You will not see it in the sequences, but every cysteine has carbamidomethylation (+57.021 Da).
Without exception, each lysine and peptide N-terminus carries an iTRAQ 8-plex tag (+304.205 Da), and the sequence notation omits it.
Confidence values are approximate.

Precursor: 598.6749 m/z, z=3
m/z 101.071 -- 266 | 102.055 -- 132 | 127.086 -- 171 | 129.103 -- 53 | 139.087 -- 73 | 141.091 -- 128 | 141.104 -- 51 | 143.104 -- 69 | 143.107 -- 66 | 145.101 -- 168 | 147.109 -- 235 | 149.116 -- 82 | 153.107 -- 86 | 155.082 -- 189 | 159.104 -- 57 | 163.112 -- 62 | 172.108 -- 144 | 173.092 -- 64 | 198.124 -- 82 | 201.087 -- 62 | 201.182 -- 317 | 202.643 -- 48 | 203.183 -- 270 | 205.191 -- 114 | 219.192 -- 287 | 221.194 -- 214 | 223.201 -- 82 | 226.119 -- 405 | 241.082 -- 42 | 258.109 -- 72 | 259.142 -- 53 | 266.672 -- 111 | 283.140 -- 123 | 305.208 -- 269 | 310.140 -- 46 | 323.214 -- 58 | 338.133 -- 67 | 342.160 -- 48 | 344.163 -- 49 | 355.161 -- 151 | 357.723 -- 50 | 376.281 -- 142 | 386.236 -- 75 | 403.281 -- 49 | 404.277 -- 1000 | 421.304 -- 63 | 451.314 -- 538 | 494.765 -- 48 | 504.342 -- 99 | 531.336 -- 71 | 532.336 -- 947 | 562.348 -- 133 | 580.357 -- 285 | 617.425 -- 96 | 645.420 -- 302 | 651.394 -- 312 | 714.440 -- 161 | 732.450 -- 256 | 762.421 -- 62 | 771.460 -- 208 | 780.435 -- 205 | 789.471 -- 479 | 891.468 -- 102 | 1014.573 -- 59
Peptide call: VQLSGPQEAEK
Confidence: 0.99
Chemical formula: C64[13C]14H132N20[15N]2O25
Calculated monoisotopic mass: 1793.0144 Da
Precursor mass error: -6.4 ppm
Matched intensity: 69%
Neutral mass: 1793.003 Da
Order not shown by the fragments: P6-Q7
Marked peaks:
404.277 b1
532.336 b2
451.314 y1
789.471 b5
226.119 PQ internal
651.394 y3
645.420 b3
580.357 y2
305.208 cleaved tag
101.071 immonium Q
732.450 b4
771.460 b5-H2O
780.435 y4
155.082 GP internal
127.086 GP-CO internal
714.440 b4-H2O
355.161 PQE internal
376.281 a1
562.348 y2-H2O
102.055 immonium E
283.140 GPQ internal
891.468 y5-NH3
504.342 a2
617.425 a3
198.124 PQ-CO internal
258.109 QE internal
173.092 EA-CO internal
201.087 EA internal
762.421 y4-H2O
1014.573 b7
494.765 y6-NH3²⁺

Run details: The sample comes from Capra hircus. Experimental condition: strain: Anhui white goat; material: ovary; itraq mix: prepubertal and pubertal ovaries. Digestion enzyme: trypsin. Instrument for these spectra: Q Exactive HF.